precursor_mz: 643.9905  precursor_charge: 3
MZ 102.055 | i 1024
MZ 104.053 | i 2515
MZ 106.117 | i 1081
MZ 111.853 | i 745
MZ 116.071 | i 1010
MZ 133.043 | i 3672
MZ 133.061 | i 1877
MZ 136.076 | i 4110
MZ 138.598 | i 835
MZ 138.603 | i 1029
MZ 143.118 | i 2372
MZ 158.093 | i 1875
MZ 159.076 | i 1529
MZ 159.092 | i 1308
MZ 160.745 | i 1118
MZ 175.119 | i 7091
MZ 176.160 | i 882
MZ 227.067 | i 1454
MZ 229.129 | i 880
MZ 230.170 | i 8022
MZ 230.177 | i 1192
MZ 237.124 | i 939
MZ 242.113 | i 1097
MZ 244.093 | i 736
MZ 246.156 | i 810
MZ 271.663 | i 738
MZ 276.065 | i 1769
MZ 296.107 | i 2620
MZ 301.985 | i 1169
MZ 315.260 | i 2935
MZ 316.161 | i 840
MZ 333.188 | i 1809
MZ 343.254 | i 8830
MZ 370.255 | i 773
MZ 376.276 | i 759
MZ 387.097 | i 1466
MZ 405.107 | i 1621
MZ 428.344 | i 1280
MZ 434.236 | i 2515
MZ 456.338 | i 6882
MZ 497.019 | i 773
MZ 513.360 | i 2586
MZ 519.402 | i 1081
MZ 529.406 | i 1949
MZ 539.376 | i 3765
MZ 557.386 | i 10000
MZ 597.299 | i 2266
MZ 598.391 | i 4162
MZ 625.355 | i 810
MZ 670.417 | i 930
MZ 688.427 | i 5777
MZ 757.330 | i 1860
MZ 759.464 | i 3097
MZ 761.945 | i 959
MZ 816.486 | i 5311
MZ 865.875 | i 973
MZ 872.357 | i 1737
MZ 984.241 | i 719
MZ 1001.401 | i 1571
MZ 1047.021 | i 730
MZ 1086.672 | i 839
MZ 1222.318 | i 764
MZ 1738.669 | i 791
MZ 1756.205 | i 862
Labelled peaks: [(175.119, "y1 +R"), (246.156, "y2 +A"), (333.188, "y3 +S"), (434.236, "y4 +T"), (597.299, "y5 +Y"), (757.330, "y6 +C[+57.0215]"), (872.357, "y7 +D"), (1001.401, "y8 +E"), (343.254, "b1 +[+229.1629]-L"), (456.338, "b2 +L"), (557.386, "b3 +T"), (688.427, "b4 +M"), (759.464, "b5 +A"), (816.486, "b6 +G"), (158.093, "y1-17"), (229.129, "y2-17"), (316.161, "y3-17"), (539.376, "b3-18"), (670.417, "b4-18"), (315.260, "a1"), (428.344, "a2"), (159.076, "int SA"), (276.065, "int DC[+57.0215]"), (387.097, "int EDC[+57.0215]-18"), (405.107, "int EDC[+57.0215]"), (102.055, "imm. E"), (104.053, "imm. M"), (133.043, "imm. C(cam)"), (136.076, "imm. Y"), (230.170, "intact tag")]
Suggested sequence: [+229.1629]-LLTMAGIEDC[+57.0215]YTSAR
Reliability: 99%
Mods: a TMT 6/10/11-plex tag on the N-terminus and carbamidomethylation on C10
Error: -2.2 ppm
Cleavages seen: 14 of 14
Neutral mass: 1928.950 Da
Order not shown by the fragments: none

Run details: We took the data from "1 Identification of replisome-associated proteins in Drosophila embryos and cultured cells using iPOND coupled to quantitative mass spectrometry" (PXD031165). organism=Drosophila melanogaster. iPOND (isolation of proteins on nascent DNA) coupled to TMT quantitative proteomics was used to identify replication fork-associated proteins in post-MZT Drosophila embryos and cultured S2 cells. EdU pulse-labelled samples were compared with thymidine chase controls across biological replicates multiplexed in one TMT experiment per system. Sample details: material: whole embryos; time: 3-5 h after egg laying (post-MZT); extract: iPOND streptavidin pull-down of EdU-labelled nascent chromatin; multiplexed conditions: EdU pulse and thymidine chase replicates. The proteins were cleaved with trypsin. Fragmentation: HCD.